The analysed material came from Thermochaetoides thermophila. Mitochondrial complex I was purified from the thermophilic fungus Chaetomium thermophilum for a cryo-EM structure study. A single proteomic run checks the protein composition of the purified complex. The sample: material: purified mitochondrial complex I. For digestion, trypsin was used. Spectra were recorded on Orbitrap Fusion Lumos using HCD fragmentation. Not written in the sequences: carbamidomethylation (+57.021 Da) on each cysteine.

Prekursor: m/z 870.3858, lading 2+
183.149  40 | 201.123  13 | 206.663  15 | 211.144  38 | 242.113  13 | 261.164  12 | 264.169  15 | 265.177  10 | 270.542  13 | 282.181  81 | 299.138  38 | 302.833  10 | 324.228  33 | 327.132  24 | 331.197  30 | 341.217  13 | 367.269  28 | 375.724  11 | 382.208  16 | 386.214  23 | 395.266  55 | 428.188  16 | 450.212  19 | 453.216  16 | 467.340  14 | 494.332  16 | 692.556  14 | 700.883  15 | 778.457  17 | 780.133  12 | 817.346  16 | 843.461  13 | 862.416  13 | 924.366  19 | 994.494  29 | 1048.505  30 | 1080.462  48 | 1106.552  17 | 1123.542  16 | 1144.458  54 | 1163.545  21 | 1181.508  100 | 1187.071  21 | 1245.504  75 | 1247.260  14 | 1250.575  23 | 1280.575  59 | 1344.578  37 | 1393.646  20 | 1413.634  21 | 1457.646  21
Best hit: YYYSDTSGNWQSIR
Confidence: 90%
Modified residues: none
Elemental formula: C78H106N20O26
Calculated monoisotopic mass: 1738.7587 Da
Mass error: -1.0 ppm
Explained intensity: 12%
Bond coverage: 4 of 13
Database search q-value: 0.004
Taxon: Chaetomium thermophilum
Observed mass: 1738.757 Da
Order taken from the database: T6-R14
Assignments:
299.138 → a2
327.132 → b2
1048.505 → y9
1163.545 → y10
1250.575 → y11
1413.634 → y12